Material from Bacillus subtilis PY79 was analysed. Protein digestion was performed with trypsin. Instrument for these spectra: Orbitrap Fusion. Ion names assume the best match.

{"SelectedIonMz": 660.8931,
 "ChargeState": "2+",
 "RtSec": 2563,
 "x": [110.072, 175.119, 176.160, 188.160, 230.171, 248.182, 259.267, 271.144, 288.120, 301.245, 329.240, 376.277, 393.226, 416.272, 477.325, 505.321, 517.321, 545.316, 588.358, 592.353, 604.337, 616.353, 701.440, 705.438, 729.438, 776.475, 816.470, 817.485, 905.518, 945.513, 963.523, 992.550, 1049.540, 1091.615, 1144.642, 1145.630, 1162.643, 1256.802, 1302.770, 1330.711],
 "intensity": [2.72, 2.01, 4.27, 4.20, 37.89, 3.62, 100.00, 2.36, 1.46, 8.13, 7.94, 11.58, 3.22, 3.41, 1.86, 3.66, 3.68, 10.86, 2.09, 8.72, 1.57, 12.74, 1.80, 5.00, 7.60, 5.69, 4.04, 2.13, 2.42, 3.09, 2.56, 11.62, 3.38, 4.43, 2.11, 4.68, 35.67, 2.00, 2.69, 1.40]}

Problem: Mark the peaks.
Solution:
- 376.277: y1+
- 505.321: y2+
- 592.353: y3+
- 705.438: y4+
- 776.475: y5+
- 905.518: y6+
- 992.550: y7+
- 329.240: b1+
- 416.272: b2+
- 545.316: b3+
- 616.353: b4+
- 729.438: b5+
- 816.470: b6+
- 945.513: b7+
- 301.245: a1+
- 517.321: a3+
- 588.358: a4+
- 701.440: a5+
- 288.120: internal SEA
- 230.171: cleaved tag

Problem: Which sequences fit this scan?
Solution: {"[TMT6plex]-VSEALSEK[TMT6plex]": "very strong, 99%"}

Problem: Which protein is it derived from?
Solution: Ribosome maturation factor RimP (rimP, P32726), residues 56 to 63.